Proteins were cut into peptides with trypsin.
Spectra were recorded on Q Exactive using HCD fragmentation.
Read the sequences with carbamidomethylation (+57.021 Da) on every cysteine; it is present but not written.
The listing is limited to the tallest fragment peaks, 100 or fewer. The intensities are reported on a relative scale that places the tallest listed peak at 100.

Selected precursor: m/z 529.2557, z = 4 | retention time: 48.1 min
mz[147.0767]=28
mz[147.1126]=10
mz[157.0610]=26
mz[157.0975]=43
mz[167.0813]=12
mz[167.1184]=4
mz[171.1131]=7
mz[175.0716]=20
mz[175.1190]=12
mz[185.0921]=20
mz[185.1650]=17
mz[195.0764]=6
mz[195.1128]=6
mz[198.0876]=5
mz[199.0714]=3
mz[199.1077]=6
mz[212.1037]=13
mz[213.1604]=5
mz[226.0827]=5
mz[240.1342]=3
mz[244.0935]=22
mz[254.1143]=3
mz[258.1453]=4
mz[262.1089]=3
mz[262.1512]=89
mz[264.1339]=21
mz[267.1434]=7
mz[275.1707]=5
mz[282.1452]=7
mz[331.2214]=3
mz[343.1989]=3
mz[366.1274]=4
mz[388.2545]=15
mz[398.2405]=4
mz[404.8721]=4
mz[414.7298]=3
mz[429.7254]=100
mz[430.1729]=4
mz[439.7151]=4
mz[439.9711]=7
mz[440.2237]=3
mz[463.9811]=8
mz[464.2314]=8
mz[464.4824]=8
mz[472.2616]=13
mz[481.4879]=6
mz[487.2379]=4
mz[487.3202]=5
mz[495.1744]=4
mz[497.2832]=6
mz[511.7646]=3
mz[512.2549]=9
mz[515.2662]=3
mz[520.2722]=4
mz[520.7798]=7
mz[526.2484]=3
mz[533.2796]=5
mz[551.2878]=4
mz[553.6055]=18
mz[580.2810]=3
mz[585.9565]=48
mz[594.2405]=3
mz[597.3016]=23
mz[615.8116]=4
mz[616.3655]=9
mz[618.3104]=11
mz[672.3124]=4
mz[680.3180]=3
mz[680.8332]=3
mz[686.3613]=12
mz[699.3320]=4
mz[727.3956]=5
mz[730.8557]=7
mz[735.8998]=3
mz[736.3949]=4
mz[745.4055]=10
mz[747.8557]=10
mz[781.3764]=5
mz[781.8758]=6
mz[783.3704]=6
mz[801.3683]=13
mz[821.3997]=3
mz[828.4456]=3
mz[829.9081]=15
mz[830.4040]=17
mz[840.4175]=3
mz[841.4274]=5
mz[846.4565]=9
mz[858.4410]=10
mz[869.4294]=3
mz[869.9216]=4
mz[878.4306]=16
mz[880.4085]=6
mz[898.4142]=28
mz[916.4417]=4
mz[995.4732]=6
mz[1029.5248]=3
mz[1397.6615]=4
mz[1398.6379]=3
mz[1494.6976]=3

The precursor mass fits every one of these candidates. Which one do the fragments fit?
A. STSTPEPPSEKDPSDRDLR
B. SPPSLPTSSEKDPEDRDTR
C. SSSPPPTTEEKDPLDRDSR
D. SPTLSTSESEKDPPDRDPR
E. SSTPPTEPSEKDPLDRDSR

C, sequence SSSPPPTTEEKDPLDRDSR. Matched b and y ions: 7 for A, 3 for B, 17 for C, 3 for D and 11 for E.

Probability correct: 0.99
Annotation:
* 147.0767 = a2
* 157.0610 = b2-H2O
* 157.0975 = internal SP-CO
* 167.0813 = internal SP-H2O
* 167.1184 = internal PP-CO
* 171.1131 = internal PT-CO
* 175.0716 = b2
* 175.1190 = y1
* 185.0921 = internal SP
* 195.1128 = internal PP
* 199.1077 = internal PT
* 240.1342 = internal EK-H2O
* 244.0935 = b3-H2O
* 258.1453 = internal EK
* 262.1512 = y2
* 264.1339 = internal SPP-H2O
* 267.1434 = y4++
* 282.1452 = internal SPP
* 429.7254 = y7++
* 463.9811 = y16++++
* 464.2314 = y16++++ isotope
* 464.4824 = y16++++ 2nd isotope
* 487.2379 = y8++
* 515.2662 = y4-H2O
* 526.2484 = internal PPTTE
* 533.2796 = y4
* 551.2878 = y9++
* 553.6055 = y14+++
* 585.9565 = y15+++
* 597.3016 = internal PLDRD
* 615.8116 = y10++
* 618.3104 = y16+++
* 730.8557 = y12++
* 781.3764 = y13++
* 781.8758 = y13++ isotope
* 821.3997 = y14-NH3++
* 829.9081 = y14++
* 830.4040 = y14++ isotope
* 858.4410 = y7
* 869.9216 = y15-NH3++
* 878.4306 = y15++